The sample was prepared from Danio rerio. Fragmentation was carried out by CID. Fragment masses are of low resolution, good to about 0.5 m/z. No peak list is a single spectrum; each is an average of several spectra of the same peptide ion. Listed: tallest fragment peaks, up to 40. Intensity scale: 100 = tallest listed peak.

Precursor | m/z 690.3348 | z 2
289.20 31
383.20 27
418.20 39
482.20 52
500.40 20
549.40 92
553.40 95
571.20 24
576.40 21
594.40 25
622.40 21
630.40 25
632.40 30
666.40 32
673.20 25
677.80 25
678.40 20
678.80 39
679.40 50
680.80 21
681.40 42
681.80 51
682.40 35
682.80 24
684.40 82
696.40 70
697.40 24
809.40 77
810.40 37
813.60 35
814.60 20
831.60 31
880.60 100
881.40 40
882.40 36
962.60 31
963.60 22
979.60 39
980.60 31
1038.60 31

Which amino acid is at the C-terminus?
Residue: arginine (R).

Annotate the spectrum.
y2 +NR (289.20) | y3 +E (418.20) | y4 +M (549.40) | y5 +F (696.40) | y6 +L (809.40) | y7 +A (880.60) | y8 +V (979.60) | b5 (500.40) | b6 +A (571.20) | b7 +L (684.40) | b8 +F (831.60) | b9 +M (962.60) | y5-H2O (678.40) | b4-H2O (383.20) | precursor-H2O++ (681.80) | y5 M+1 (697.40) | y6 M+1 (810.40) | y7 M+1 (881.40) | b9 M+1 (963.60) | y8 M+1 (980.60)

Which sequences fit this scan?
EGDVVALFMENR
Assignment confidence: 99%

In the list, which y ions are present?
y2, y3, y4, y5, y6, y7 and y8.

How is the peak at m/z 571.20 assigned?
The identity of the m/z 571.20 peak is b6: the first 6 residues (EGDVVA), charge 1+.

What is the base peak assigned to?
m/z 880.60 is y7: the last 7 residues (ALFMENR), charge 1+.

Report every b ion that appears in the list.
b5, b6, b7, b8 and b9.